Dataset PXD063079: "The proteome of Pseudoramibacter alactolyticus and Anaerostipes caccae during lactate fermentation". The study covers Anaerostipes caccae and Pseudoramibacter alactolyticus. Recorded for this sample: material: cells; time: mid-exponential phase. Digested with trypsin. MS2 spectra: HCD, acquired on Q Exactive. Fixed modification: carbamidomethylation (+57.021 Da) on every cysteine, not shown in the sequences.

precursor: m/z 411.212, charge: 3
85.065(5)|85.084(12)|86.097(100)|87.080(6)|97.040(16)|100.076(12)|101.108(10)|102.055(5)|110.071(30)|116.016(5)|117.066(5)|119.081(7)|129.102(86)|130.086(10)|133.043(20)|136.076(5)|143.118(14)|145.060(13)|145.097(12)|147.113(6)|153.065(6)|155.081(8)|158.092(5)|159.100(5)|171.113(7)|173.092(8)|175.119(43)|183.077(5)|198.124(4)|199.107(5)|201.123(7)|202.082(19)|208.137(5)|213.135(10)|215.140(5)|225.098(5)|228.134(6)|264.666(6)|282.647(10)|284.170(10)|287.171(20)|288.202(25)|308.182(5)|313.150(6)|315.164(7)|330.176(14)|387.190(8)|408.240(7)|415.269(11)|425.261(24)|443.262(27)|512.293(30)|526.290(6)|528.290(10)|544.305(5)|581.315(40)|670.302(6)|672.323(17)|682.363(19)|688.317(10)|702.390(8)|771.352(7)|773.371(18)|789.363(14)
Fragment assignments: no assignments
Plausible peptides: unknown